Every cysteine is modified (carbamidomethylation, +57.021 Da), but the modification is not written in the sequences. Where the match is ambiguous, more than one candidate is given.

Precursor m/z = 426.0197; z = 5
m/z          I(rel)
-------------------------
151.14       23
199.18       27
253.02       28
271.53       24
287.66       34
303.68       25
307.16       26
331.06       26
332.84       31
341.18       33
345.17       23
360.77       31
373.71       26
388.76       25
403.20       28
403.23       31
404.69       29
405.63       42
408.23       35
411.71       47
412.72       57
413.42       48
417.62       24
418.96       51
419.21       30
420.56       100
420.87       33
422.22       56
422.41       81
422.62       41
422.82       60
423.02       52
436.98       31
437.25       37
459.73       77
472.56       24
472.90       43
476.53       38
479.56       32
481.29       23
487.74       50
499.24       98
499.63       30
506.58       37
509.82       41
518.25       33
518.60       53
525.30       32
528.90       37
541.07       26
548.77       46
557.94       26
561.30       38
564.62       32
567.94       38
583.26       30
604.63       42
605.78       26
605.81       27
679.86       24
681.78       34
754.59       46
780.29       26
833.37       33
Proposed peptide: unknown

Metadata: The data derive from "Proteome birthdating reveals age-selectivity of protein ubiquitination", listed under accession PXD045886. The biological source of the sample is Homo sapiens. Sample conditions: treatment: vehicle (DMSO). Protein cleavage by trypsin. Fragmentation was carried out by HCD, with Orbitrap Fusion Lumos as the instrument.